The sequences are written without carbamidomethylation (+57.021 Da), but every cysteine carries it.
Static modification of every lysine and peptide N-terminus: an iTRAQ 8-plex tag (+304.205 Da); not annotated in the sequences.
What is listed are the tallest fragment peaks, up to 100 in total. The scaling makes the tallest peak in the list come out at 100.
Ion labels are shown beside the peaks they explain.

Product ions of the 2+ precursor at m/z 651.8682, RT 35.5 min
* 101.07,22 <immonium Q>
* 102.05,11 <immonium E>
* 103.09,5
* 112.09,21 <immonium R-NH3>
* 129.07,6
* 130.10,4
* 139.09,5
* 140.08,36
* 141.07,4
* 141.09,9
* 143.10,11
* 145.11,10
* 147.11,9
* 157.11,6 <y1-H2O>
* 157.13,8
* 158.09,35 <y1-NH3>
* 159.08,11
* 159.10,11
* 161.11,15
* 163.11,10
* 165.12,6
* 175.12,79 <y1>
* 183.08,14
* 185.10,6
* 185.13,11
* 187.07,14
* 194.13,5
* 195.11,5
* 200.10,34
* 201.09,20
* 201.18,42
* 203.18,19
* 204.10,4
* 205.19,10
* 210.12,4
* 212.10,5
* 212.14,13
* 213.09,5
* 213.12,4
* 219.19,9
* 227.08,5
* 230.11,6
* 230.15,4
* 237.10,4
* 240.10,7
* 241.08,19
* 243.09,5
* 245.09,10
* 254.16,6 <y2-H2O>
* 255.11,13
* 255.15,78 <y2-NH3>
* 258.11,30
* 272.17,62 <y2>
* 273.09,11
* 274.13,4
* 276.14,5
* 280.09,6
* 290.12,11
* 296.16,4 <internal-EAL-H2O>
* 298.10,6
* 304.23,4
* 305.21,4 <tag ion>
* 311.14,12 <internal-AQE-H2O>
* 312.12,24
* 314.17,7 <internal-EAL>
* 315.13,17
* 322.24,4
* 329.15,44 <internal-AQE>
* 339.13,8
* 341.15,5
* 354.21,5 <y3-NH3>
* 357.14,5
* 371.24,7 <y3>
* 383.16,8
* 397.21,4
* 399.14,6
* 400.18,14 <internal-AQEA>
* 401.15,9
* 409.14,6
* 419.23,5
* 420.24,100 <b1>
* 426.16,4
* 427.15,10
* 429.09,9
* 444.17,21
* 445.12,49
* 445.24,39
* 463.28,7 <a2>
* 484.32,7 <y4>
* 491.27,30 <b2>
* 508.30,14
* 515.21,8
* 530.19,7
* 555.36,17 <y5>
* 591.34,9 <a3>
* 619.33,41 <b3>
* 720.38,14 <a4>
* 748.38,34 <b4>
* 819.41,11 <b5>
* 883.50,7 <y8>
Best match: DAQEALVPR 0.99
Mods: only the fixed ones
Calculated mass: 1301.7246 Da
Precursor mass error: -2.1 ppm
Matched intensity: 47%
Bond coverage: 8 of 8
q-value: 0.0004
Precursor neutral mass: 1301.722 Da

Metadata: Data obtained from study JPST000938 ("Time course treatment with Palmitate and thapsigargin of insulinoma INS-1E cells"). The biological material was derived from Rattus rattus. Conditions of this sample: material: INS-1E insulinoma cells; strain: INS-1E. For digestion, trypsin was used. Instrument: LTQ Orbitrap Velos, HCD.